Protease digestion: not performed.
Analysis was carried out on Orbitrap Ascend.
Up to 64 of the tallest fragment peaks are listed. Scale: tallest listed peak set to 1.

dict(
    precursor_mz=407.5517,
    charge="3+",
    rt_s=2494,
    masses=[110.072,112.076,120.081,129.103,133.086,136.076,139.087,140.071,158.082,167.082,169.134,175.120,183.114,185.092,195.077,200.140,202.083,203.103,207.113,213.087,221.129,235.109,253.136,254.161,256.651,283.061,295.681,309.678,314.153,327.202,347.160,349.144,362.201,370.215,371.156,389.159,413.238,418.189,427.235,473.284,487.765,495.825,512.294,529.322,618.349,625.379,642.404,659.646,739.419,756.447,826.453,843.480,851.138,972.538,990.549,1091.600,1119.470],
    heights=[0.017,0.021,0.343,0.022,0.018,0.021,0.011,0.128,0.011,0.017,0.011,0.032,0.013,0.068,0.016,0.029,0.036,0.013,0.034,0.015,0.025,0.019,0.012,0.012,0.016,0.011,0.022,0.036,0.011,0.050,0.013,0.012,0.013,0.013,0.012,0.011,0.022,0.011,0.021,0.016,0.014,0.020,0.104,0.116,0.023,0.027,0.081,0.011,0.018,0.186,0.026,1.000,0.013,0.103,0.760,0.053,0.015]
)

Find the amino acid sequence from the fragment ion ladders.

The precursor appears at m/z 407.5517 with charge 3+; its neutral mass is 1219.633 Da.

For the y series, read from the C-terminus and start from water plus a proton (19.018):
y1 175.120: +156.102 = R
y? 529.322: +354.202 = a stretch that the mass alone does not identify
y? 642.404: +113.082 = L/I
y? 756.447: +114.043 = N
y? 843.480: +87.033 = S
y? 990.549: +147.069 = F
y? 1091.600: +101.051 = T
Interval from the last y ion to the full peptide (MH+): 129.04 = E

What the steps support is ETFSNL<354.202>R; they leave the rest open. Any L could be I.

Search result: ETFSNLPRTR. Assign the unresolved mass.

354.202 = PRT (calculated 354.202)
Calculated mass 1219.631 Da; observed 1219.633 Da.

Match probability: 0.99
Marked peaks:
120.081	immonium F
175.120	y1
202.083	SN internal
203.103	a2
207.113	FS-CO internal
213.087	b2-H2O
235.109	FS internal
254.161	PR internal
256.651	y4-NH3++
370.215	y6-NH3++
413.238	y7-H2O++
512.294	y4-NH3
529.322	y4
625.379	y5-NH3
642.404	y5
739.419	y6-NH3
756.447	y6
826.453	y7-NH3
843.480	y7
972.538	y8-H2O
990.549	y8
1091.600	y9